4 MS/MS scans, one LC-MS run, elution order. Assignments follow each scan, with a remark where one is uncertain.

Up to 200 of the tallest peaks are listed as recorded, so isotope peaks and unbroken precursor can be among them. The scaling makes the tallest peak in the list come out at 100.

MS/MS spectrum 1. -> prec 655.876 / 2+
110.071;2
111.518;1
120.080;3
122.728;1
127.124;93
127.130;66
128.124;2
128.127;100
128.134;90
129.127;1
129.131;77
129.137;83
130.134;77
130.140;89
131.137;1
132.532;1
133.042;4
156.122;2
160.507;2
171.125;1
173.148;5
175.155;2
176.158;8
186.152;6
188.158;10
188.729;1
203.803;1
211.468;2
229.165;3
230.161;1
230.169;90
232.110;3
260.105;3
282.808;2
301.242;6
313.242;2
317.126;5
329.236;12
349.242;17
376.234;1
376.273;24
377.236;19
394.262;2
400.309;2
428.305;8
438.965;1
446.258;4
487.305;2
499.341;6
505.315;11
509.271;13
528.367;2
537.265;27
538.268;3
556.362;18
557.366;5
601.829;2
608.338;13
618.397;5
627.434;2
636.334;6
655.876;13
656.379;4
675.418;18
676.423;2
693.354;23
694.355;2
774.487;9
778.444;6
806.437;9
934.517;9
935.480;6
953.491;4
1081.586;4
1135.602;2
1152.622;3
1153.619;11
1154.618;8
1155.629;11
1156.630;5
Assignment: [TMT6plex]-FC[Carbamidomethyl]VGLQ[Deamidated]K[TMT6plex]
Reliability: 0.99
Backbone bonds with an ion: 6 of 6
Peak annotations:
376.273: y1
505.315: y2
618.397: y3
675.418: y4
774.487: y5
934.517: y6
377.236: b1
537.265: b2
636.334: b3
693.354: b4
806.437: b5
935.480: b6
487.305: y2-H2O
349.242: a1
509.271: a2
608.338: a3
778.444: a5
655.876: precursor++
232.110: int(C[Carbamidomethyl]V-CO)
260.105: int(C[Carbamidomethyl]V)
317.126: int(C[Carbamidomethyl]VG)
120.080: immonium F
133.042: immonium C(cam)
230.169: cleaved tag
127.124: reporter
127.130: reporter
128.124: reporter
128.127: reporter
128.134: reporter
129.127: reporter
129.131: reporter
129.137: reporter
130.134: reporter
130.140: reporter
131.137: reporter
538.268: b2 isotope
656.379: precursor++ isotope
676.423: y4 isotope
694.355: b4 isotope

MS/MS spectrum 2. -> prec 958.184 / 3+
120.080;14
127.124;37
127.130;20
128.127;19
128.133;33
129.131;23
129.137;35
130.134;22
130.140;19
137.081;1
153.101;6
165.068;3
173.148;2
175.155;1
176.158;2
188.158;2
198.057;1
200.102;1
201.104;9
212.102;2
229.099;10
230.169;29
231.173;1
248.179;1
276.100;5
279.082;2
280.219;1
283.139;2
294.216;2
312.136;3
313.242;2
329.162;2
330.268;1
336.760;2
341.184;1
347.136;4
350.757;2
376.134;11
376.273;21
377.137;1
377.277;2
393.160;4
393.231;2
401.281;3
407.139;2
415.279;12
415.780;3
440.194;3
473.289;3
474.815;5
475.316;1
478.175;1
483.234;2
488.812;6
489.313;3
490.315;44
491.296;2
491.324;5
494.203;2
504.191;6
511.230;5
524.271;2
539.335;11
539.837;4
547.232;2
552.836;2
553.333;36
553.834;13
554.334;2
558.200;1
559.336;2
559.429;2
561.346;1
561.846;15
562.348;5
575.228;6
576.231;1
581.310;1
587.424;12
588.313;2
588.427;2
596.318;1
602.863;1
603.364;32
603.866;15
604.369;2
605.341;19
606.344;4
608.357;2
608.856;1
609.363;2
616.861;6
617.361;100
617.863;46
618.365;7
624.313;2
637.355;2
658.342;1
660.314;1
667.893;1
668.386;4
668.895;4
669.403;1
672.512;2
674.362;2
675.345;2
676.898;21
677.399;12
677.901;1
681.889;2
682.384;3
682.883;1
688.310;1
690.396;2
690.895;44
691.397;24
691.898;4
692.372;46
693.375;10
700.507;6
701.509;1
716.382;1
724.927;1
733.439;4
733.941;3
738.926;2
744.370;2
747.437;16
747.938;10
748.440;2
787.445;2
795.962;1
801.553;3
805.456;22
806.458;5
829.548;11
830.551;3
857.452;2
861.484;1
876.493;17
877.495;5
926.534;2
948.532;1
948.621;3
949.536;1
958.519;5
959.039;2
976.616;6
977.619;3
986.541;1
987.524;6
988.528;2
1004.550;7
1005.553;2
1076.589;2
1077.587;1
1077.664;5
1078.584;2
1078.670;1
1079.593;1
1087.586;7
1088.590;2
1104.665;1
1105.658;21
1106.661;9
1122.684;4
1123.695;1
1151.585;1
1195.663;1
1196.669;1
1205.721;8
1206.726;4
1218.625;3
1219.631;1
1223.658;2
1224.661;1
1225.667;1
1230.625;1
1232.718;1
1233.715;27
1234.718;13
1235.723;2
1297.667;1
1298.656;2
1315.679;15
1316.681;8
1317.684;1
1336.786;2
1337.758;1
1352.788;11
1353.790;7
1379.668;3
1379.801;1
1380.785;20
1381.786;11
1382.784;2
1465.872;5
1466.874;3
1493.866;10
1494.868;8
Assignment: [TMT6plex]-K[TMT6plex]IEFEQFLPM[Oxidation]MQAISN[Deamidated]NK[TMT6plex]
Reliability: 0.45
Alternative assignments: [TMT6plex]-K[TMT6plex]IEFEQFLPMM[Oxidation]QAISN[Deamidated]NK[TMT6plex], probability 0.40; [TMT6plex]-K[TMT6plex]IEFEQFLP[Oxidation]MMQAISN[Deamidated]NK[TMT6plex], probability 0.15
The site of the modification is ambiguous.
Peak annotations, assuming the first:
376.273: y1
490.315: y2
605.341: y3
692.372: y4
805.456: y5
876.493: y6
1004.550: y7
1379.668: y10
587.424: b1
294.216: b1++
700.507: b2
350.757: b2++
829.548: b3
415.279: b3++
976.616: b4
488.812: b4++
1105.658: b5
553.333: b5++
1233.715: b6
617.361: b6++
1380.785: b7
690.895: b7++
1493.866: b8
747.437: b8++
795.962: b9++
473.289: y2-NH3
588.313: y3-NH3
674.362: y4-H2O
675.345: y4-NH3
787.445: y5-H2O
986.541: y7-H2O
987.524: y7-NH3
1218.625: y9-CH4SO
1315.679: y10-CH4SO
608.357: b6-H2O++
681.889: b7-H2O++
682.384: b7-NH3++
738.926: b8-NH3++
559.429: a1
672.512: a2
801.553: a3
948.621: a4
1077.664: a5
1205.721: a6
1352.788: a7
1465.872: a8
200.102: int(QA)
279.082: int(M[Oxidation]M)
376.134: int(PM[Oxidation]M)
407.139: int(M[Oxidation]MQ)
478.175: int(M[Oxidation]MQA)
504.191: int(PM[Oxidation]MQ)
575.228: int(PM[Oxidation]MQA)
688.310: int(PM[Oxidation]MQAI)
120.080: immonium F
230.169: cleaved tag
127.124: reporter
127.130: reporter
128.127: reporter
128.133: reporter
129.131: reporter
129.137: reporter
130.134: reporter
130.140: reporter
231.173: cleaved tag isotope
377.137: int(PM[Oxidation]M) isotope
377.277: y1 isotope
415.780: b3++ isotope
489.313: b4++ isotope
491.324: y2 isotope
553.834: b5++ isotope
554.334: b5++ 2nd isotope
576.231: int(PM[Oxidation]MQA) isotope
588.427: b1 isotope
606.344: y3 isotope
608.856: b6-H2O++ isotope
609.363: b6-H2O++ 2nd isotope
617.863: b6++ isotope
618.365: b6++ 2nd isotope
682.883: b7-NH3++ isotope
691.397: b7++ isotope
691.898: b7++ 2nd isotope
693.375: y4 isotope
701.509: b2 isotope
747.938: b8++ isotope
748.440: b8++ 2nd isotope
806.458: y5 isotope
830.551: b3 isotope
877.495: y6 isotope
977.619: b4 isotope
988.528: y7-NH3 isotope
1005.553: y7 isotope
1078.670: a5 isotope
1106.661: b5 isotope
1206.726: a6 isotope
1219.631: y9-CH4SO isotope
1234.718: b6 isotope
1235.723: b6 2nd isotope
1316.681: y10-CH4SO isotope
1317.684: y10-CH4SO 2nd isotope
1353.790: a7 isotope
1381.786: b7 isotope
1382.784: b7 2nd isotope
1466.874: a8 isotope
1494.868: b8 isotope

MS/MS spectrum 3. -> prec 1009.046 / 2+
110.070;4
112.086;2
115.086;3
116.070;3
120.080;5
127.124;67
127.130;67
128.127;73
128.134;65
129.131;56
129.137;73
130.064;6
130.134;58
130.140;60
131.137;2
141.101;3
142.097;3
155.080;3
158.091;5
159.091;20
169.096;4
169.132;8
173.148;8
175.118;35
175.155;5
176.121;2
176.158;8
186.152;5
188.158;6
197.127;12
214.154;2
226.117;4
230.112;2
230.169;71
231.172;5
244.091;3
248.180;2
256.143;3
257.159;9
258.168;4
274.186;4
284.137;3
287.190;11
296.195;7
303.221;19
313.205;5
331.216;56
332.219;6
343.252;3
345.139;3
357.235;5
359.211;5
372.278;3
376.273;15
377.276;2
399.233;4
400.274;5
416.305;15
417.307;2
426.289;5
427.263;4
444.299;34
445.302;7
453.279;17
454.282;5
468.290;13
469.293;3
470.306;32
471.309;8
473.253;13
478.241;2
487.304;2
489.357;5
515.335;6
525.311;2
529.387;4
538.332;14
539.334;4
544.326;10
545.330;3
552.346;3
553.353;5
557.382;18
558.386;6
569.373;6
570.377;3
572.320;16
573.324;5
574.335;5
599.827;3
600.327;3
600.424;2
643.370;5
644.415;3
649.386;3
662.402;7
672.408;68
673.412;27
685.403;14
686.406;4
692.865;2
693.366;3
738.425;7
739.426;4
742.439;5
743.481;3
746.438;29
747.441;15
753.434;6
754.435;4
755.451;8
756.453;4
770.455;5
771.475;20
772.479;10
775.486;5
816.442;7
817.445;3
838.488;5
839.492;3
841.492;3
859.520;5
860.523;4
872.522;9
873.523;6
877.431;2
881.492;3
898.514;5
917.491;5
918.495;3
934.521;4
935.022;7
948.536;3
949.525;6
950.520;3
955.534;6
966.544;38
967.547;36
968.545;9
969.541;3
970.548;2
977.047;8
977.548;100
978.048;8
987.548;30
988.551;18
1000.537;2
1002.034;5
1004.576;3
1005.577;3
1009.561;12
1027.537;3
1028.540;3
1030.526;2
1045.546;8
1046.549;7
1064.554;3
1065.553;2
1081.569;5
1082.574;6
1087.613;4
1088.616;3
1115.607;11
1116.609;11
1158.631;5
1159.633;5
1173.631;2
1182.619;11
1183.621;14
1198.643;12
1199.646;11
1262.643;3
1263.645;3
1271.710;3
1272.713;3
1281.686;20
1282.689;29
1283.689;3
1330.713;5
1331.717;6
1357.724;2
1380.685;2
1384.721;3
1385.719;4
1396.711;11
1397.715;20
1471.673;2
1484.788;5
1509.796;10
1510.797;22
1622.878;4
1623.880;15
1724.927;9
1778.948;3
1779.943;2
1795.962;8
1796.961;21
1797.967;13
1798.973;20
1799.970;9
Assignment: [TMT6plex]-TILDVTDQM[Oxidation]WVPVVR
Reliability: 0.99
Backbone bonds with an ion: 13 of 14
Peak annotations:
175.118: y1
274.186: y2
470.306: y4
569.373: y5
755.451: y6
331.216: b1
444.299: b2
557.382: b3
672.408: b4
771.475: b5
872.522: b6
987.548: b7
1115.607: b8
1262.643: b9
158.091: y1-NH3
257.159: y2-NH3
453.279: y4-NH3
552.346: y5-NH3
738.425: y6-NH3
838.488: y7-CH4SO
966.544: y8-CH4SO
1081.569: y9-CH4SO
1182.619: y10-CH4SO
1281.686: y11-CH4SO
1396.711: y12-CH4SO
1509.796: y13-CH4SO
1622.878: y14-CH4SO
426.289: b2-H2O
1198.643: b9-CH4SO
1384.721: b10-CH4SO
303.221: a1
416.305: a2
529.387: a3
644.415: a4
743.481: a5
1087.613: a8
977.047: precursor-CH4SO++
1000.537: precursor-NH3++
296.195: int(VPV)
345.139: int(TDQ)
112.086: immonium R-NH3
159.091: immonium W
230.169: cleaved tag
127.124: reporter
127.130: reporter
128.127: reporter
128.134: reporter
129.131: reporter
129.137: reporter
130.134: reporter
130.140: reporter
131.137: reporter
176.121: y1 isotope
231.172: cleaved tag isotope
332.219: b1 isotope
417.307: a2 isotope
445.302: b2 isotope
454.282: y4-NH3 isotope
471.309: y4 isotope
558.386: b3 isotope
570.377: y5 isotope
673.412: b4 isotope
739.426: y6-NH3 isotope
756.453: y6 isotope
772.479: b5 isotope
839.492: y7-CH4SO isotope
873.523: b6 isotope
967.547: y8-CH4SO isotope
968.545: y8-CH4SO 2nd isotope
969.541: y8-CH4SO 3rd isotope
988.551: b7 isotope
1082.574: y9-CH4SO isotope
1088.616: a8 isotope
1116.609: b8 isotope
1183.621: y10-CH4SO isotope
1199.646: b9-CH4SO isotope
1263.645: b9 isotope
1282.689: y11-CH4SO isotope
1283.689: y11-CH4SO 2nd isotope
1385.719: b10-CH4SO isotope

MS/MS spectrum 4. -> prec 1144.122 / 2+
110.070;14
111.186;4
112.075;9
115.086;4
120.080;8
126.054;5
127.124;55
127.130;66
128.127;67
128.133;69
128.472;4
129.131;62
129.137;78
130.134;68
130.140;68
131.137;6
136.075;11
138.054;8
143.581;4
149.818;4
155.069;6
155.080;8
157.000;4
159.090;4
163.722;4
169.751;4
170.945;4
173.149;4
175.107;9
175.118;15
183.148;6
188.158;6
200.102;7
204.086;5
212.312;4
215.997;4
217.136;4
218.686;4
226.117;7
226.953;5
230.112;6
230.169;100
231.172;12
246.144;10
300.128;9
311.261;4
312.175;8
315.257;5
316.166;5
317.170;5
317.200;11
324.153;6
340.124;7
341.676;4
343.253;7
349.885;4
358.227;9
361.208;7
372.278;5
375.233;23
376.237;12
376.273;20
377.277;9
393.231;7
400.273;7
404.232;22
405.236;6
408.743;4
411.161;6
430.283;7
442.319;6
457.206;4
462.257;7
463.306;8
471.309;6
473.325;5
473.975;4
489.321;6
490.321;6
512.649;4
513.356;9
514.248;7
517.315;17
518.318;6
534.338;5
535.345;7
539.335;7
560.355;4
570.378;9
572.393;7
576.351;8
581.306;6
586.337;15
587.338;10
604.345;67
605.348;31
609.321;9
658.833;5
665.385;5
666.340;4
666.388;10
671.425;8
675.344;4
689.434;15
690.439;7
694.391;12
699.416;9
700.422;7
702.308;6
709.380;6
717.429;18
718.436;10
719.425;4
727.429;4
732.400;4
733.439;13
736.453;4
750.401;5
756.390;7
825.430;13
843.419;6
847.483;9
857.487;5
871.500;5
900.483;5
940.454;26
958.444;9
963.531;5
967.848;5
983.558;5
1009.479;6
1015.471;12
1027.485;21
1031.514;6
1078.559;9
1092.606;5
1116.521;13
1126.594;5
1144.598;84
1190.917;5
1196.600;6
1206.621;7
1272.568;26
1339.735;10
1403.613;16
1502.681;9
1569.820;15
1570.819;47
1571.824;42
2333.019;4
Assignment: [TMT6plex]-SSISIPGPPETLQIFDISR isolated at M+1
Reliability: 0.99
Backbone bonds with an ion: 9 of 18
Peak annotations:
175.118: y1
375.233: y3
1092.606: y9
1569.820: y14
317.200: b1
404.232: b2
517.315: b3
604.345: b4
717.429: b5
871.500: b7
732.400: y6-H2O
586.337: b4-H2O
699.416: b5-H2O
489.321: a3
576.351: a4
689.434: a5
324.153: int(PPE)
666.340: int(PPETLQ)
120.080: immonium F
230.169: cleaved tag
127.124: reporter
127.130: reporter
128.127: reporter
128.133: reporter
129.131: reporter
129.137: reporter
130.134: reporter
130.140: reporter
131.137: reporter
231.172: cleaved tag isotope
376.237: y3 isotope
405.236: b2 isotope
518.318: b3 isotope
587.338: b4-H2O isotope
605.348: b4 isotope
690.439: a5 isotope
700.422: b5-H2O isotope
718.436: b5 isotope
1570.819: y14 isotope
1571.824: y14 2nd isotope

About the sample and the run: Digestion was done with trypsin. Fragmentation = HCD.